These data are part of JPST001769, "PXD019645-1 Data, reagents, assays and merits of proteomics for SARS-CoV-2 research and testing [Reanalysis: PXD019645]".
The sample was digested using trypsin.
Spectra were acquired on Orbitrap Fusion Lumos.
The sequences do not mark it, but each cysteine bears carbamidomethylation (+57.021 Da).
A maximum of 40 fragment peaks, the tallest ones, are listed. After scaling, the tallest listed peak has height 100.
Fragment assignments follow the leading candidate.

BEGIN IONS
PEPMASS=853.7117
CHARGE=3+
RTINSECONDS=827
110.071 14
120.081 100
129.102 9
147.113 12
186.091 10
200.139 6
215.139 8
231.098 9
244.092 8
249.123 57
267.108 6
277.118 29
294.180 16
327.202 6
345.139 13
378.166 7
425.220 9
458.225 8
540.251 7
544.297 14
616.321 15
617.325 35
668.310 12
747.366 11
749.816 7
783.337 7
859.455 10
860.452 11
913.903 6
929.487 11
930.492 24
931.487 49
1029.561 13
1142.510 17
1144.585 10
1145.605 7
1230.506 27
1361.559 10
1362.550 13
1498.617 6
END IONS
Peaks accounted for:
- 110.071: immonium H
- 120.081: immonium F
- 129.102: y1-H2O
- 147.113: y1
- 231.098: int ET
- 244.092: int EN
- 249.123: a2
- 267.108: int EH
- 277.118: b2
- 294.180: y2
- 327.202: int NLV
- 345.139: int TEN
- 378.166: b3
- 425.220: y3
- 458.225: int TENL
- 540.251: y4
- 668.310: y5
- 749.816: y12++
- 783.337: y6
- 1230.506: y10
- 1361.559: y11
- 1362.550: y11 13C
- 1498.617: y12
Peptide: FETENLVVEHMSSCLDQDMFK - very high, 99%
Modifications: only the fixed ones | Calculated mass: 2558.1127 Da | Bond coverage: 11 of 20 | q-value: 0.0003 | Observed mass: 2558.113 Da | Stretches of unproven order: F1-E2, E4-E9, S12-L15